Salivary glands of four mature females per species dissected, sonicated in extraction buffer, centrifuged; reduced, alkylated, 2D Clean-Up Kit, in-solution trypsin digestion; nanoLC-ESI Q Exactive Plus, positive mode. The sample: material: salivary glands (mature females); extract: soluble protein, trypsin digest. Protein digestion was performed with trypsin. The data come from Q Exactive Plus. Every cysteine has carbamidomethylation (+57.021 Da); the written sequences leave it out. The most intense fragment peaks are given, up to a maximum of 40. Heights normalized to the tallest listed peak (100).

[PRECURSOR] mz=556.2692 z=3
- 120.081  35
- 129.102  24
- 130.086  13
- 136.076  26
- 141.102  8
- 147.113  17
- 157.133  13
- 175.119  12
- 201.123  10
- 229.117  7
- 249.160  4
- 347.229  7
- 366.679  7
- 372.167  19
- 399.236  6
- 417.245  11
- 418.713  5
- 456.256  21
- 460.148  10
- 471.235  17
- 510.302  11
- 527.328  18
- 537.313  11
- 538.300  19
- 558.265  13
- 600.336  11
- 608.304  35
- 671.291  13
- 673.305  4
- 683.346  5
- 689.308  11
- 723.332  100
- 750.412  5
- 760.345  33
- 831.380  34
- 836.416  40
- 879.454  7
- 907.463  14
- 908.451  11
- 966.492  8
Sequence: SFHVSMAALDCTTVK, near certain
Modified residues: only the fixed ones | Matched intensity: 66% | Bonds covered: 10 of 14 | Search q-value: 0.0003
Peak labels: 120.081 imm F; 129.102 y1-H2O+; 130.086 y1-NH3+; 147.113 y1+; 201.123 internal TV; 229.117 internal LD; 347.229 y3+; 372.167 b3+; 418.713 y7++; 471.235 b4+; 558.265 b5+; 608.304 y5+; 671.291 b6-H2O+; 689.308 b6+; 723.332 y6+; 760.345 b7+; 831.380 b8+; 836.416 y7+; 907.463 y8+